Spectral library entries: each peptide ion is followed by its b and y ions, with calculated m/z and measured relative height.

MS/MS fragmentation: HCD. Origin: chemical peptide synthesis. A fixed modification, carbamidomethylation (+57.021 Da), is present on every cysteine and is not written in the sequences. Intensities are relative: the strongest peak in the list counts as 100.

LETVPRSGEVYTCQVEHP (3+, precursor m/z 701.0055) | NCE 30
1068.568/24% b10
1033.441/10% y8
994.463/19% y17^2
969.500/18% b9
929.941/100% y16^2
879.417/11% y15^2
870.377/25% y7
829.883/51% y14^2
781.357/8% y13^2
769.330/18% y6
517.224/10% y8^2
435.692/12% y7^2
382.172/12% y3
344.182/19% b3
253.130/16% y2
243.134/61% b2
116.071/14% y1

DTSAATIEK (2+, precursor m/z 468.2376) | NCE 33
719.393/68% y7
632.361/32% y6
561.324/64% y5
490.287/28% y4
389.239/22% y3
276.155/27% y2
217.082/24% b2
147.113/100% y1

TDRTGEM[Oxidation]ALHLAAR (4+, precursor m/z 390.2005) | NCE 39
807.330/1% b7
751.457/5% y7
680.420/10% y6
660.295/7% b6
567.336/62% y5
531.252/15% b5
486.249/1% y13^3
430.277/100% y4
404.169/1% b7^2
376.232/5% y7^2
373.183/6% b3
340.714/5% y6^2
330.651/1% b6^2
317.193/65% y3
300.169/8% y8^3
284.172/48% y5^2
266.130/1% b5^2
246.156/13% y2
217.082/2% b2
175.119/47% y1

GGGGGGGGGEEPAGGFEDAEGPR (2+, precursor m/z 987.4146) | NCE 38
1631.693/4% y17
1517.650/5% y15
1331.586/11% y13
1202.544/100% y12
1105.491/15% y11
1034.454/40% y10
977.432/16% y9
920.411/8% y8
773.342/9% y7
644.300/20% y6
601.775/5% y12^2
529.273/80% y5
458.236/9% y4
400.158/4% b7
343.136/10% b6
329.193/70% y3
286.115/9% b5
272.172/14% y2
229.093/15% b4
175.119/12% y1
172.072/12% b3
115.050/7% b2

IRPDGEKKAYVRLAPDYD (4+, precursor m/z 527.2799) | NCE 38
924.526/2% b8
905.502/64% b16^2
799.462/12% b14^2
796.431/50% b7
763.944/5% b13^2
707.402/5% b12^2
668.336/40% b6
658.358/3% b17^3
629.351/5% b11^2
604.004/80% b16^3
579.817/8% b10^2
565.662/5% b15^3
539.294/9% b5
533.311/55% b14^3
509.632/7% b13^3
498.285/31% b9^2
482.272/50% b4
471.937/12% b12^3
462.767/31% b8^2
297.108/16% y2
270.192/22% b2
134.045/100% y1

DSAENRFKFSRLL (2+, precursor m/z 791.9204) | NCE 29
948.453/3% b8
910.551/5% y7
820.358/1% b7
734.407/100% y12^2
726.373/14% b12^2
690.891/2% y11^2
673.290/4% b6
669.831/24% b11^2
635.388/4% y5
591.781/1% b10^2
590.851/31% y9^2
548.265/1% b9^2
533.830/2% y8^2
488.319/3% y4
403.146/1% b4
274.103/1% b3
245.186/1% y2
203.066/2% b2
132.102/1% y1

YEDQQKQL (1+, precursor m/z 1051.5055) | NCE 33
920.411/100% b7
792.352/33% b6
759.400/19% y6
664.257/64% b5
644.373/10% y5
536.199/68% b4
516.314/20% y4
408.140/43% b3
388.255/77% y3
293.113/67% b2
260.160/23% y2

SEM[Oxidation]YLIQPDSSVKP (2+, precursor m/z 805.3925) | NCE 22
1494.714/2% b13
1393.703/1% y12
1366.620/10% b12
1267.551/2% b11
1246.668/15% y11
1180.519/2% b10
1093.487/2% b9
1083.604/20% y10
978.460/1% b8
970.520/62% y9
881.407/41% b7
857.436/62% y8
761.877/1% y13^2
753.349/64% b6
747.861/3% b13^2
729.378/100% y7
697.355/23% y12^2
640.265/65% b5
632.325/2% y6
623.838/1% y11^2
527.181/27% b4
517.298/7% y5
430.266/5% y4
364.117/25% b3
343.234/2% y3
244.166/37% y2
217.082/3% b2
116.071/7% y1

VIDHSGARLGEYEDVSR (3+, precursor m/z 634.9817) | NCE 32
1135.585/1% b11
1067.500/4% y9
954.416/5% y8
902.435/11% y16^2
897.395/1% y7
864.913/1% b16^2
845.893/100% y15^2
821.397/1% b15^2
788.379/69% y14^2
771.863/9% b14^2
768.352/8% y6
719.850/96% y13^2
714.349/2% b13^2
680.336/1% b7
676.334/36% y12^2
649.828/1% b12^2
647.823/3% y11^2
612.304/2% y10^2
605.289/7% y5
568.296/2% b11^2
503.775/1% b10^2
476.246/8% y4
475.264/1% b9^2
465.246/5% b4
418.722/2% b8^2
384.680/1% y6^2
361.219/32% y3
328.187/4% b3
262.151/3% y2
213.160/12% b2
175.119/11% y1

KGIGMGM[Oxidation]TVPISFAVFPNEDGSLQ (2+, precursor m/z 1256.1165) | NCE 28
1652.854/6% b16
1505.786/10% b15
1406.717/4% b14
1335.680/3% b13
1188.612/3% b12
1176.553/3% y11
1126.540/2% b22^2
1105.516/3% y10
1101.579/11% b11
1006.448/47% y9
997.000/1% b19^2
891.443/52% b9
859.379/100% y8
792.374/5% b8
753.396/3% b15^2
703.862/10% b14^2
691.327/4% b7
668.344/3% b13^2
648.284/5% y6
519.241/3% y5
404.214/2% y4
299.208/1% b3
260.160/6% y2
147.076/7% y1

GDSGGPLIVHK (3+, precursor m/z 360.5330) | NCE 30
820.504/9% y8
763.482/12% y7
706.461/19% y6
609.408/58% y5
496.324/86% y4
454.272/6% y9^2
410.756/20% y8^2
383.240/77% y3
382.245/39% y7^2
374.131/7% b5
353.734/82% y6^2
317.109/4% b4
305.208/1% y5^2
284.172/100% y2
260.088/1% b3
248.666/2% y4^2
192.124/2% y3^2
173.056/39% b2
147.113/68% y1

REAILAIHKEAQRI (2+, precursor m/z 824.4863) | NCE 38
1362.822/39% y12
1178.700/47% y10
1161.674/58% b10
1065.616/74% y9
1032.631/38% b9
904.536/43% b8
881.495/98% y7
767.477/85% b7
758.939/58% b13^2
744.436/35% y6
680.888/39% b12^2
654.393/49% b6
616.859/40% b11^2
581.341/86% b10^2
516.819/72% b9^2
487.299/100% y4
452.772/36% b8^2
286.151/27% b2

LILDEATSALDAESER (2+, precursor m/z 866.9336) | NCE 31
1506.692/48% y14
1393.608/52% y13
1278.581/39% y12
1149.538/68% y11
1078.501/100% y10
977.453/88% y9
890.421/54% y8
819.384/54% y7
706.300/42% y6
655.366/24% b6
591.273/35% y5
584.329/7% b5
520.236/13% y4
455.286/11% b4
391.194/23% y3
340.259/10% b3
304.162/4% y2
227.175/82% b2
175.119/14% y1